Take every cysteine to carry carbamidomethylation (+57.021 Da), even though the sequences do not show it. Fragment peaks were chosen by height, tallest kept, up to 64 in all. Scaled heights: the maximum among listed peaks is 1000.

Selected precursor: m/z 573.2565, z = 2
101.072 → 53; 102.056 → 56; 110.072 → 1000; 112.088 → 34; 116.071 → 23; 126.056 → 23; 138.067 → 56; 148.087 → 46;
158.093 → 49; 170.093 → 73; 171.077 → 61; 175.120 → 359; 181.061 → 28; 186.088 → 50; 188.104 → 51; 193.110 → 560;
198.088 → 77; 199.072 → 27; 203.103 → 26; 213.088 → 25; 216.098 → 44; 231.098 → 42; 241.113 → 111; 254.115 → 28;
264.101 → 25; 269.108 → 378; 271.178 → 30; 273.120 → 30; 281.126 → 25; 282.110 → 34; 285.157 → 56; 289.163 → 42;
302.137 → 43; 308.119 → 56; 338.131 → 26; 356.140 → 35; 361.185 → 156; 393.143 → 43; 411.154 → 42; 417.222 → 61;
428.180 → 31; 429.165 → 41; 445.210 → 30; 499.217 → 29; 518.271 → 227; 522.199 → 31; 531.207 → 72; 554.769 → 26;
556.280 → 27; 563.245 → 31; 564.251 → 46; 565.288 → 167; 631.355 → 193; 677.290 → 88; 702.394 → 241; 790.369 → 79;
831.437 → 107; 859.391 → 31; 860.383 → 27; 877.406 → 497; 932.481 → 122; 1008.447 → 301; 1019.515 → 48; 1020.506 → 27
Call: HMSLNSDADR
Estimated probability: 0.99
Alternative assignments: nothing close
Mods: none | Taxon: Candida albicans | Residues the ladder does not order: S6-D7, A8-D9
What each peak is:
101.072 → 53 <?>; 102.056 → 56 <?>; 110.072 → 1000 <immonium H>; 112.088 → 34 <immonium R-NH3>; 116.071 → 23 <?>; 126.056 → 23 <?>; 138.067 → 56 <?>; 148.087 → 46 <?>;
158.093 → 49 <y1-NH3>; 170.093 → 73 <?>; 171.077 → 61 <?>; 175.120 → 359 <y1>; 181.061 → 28 <?>; 186.088 → 50 <?>; 188.104 → 51 <?>; 193.110 → 560 <?>;
198.088 → 77 <?>; 199.072 → 27 <?>; 203.103 → 26 <?>; 213.088 → 25 <?>; 216.098 → 44 <?>; 231.098 → 42 <?>; 241.113 → 111 <a2>; 254.115 → 28 <?>;
264.101 → 25 <?>; 269.108 → 378 <b2>; 271.178 → 30 <?>; 273.120 → 30 <y2-NH3>; 281.126 → 25 <?>; 282.110 → 34 <?>; 285.157 → 56 <?>; 289.163 → 42 <?>;
302.137 → 43 <?>; 308.119 → 56 <?>; 338.131 → 26 <b3-H2O>; 356.140 → 35 <b3>; 361.185 → 156 <y3>; 393.143 → 43 <?>; 411.154 → 42 <?>; 417.222 → 61 <?>;
428.180 → 31 <?>; 429.165 → 41 <?>; 445.210 → 30 <?>; 499.217 → 29 <?>; 518.271 → 227 <?>; 522.199 → 31 <?>; 531.207 → 72 <?>; 554.769 → 26 <?>;
556.280 → 27 <?>; 563.245 → 31 <y5>; 564.251 → 46 <precursor-H2O++>; 565.288 → 167 <?>; 631.355 → 193 <?>; 677.290 → 88 <y6>; 702.394 → 241 <?>; 790.369 → 79 <y7>;
831.437 → 107 <?>; 859.391 → 31 <y8-H2O>; 860.383 → 27 <y8-NH3>; 877.406 → 497 <y8>; 932.481 → 122 <?>; 1008.447 → 301 <y9>; 1019.515 → 48 <?>; 1020.506 → 27 <?>

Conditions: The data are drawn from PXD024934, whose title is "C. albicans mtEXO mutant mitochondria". The sample analysed here came from Candida albicans. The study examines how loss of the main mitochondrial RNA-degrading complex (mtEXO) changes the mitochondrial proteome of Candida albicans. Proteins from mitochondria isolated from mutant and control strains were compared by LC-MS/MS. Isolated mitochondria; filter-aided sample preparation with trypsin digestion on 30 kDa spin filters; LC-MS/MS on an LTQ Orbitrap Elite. Experimental condition: material: isolated mitochondria; extract: FASP trypsin digest. Protease: trypsin. Mass spectrometer LTQ Orbitrap Elite, fragmentation HCD.